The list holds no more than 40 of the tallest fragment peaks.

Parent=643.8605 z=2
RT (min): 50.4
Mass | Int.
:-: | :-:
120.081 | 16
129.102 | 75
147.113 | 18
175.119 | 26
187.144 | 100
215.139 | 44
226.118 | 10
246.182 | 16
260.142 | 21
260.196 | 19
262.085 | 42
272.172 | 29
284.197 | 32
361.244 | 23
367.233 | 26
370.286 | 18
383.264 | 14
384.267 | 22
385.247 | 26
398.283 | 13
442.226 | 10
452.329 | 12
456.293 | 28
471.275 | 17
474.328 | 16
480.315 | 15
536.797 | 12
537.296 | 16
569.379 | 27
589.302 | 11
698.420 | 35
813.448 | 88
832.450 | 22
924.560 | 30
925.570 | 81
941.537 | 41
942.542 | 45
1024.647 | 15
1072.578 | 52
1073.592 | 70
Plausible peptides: {"TIMKDEIAIPR": "confident"}
Modifications: none | Elemental formula: C56H99N15O17S | Calculated mass: 1285.7064 Da | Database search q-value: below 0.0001 | Source protein: Solute carrier family 22 (organic cation transporter), member 26 (Slc22a26, Q91WJ2) | Protein positions: 322-332 | Protein's organism: Mus musculus | Neutral mass: 1285.706 Da
Fragment ions:
ion	m/z
y1+	175.119
y2+	272.172
y4+	456.293
y5+	569.379
y6+	698.420
y7+	813.448
y8+	941.537
y8++	471.275
y9+	1072.578
y9++	536.797
b2+	215.139
b5+	589.302
a2+	187.144
internal-MK	260.142
y8+ M+1	942.542

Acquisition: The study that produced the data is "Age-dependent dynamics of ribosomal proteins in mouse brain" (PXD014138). The analysed material came from Mus musculus. Recorded for this sample: strain: CD-1 IGS. Proteolysis was carried out with trypsin. These spectra were measured on Orbitrap Fusion.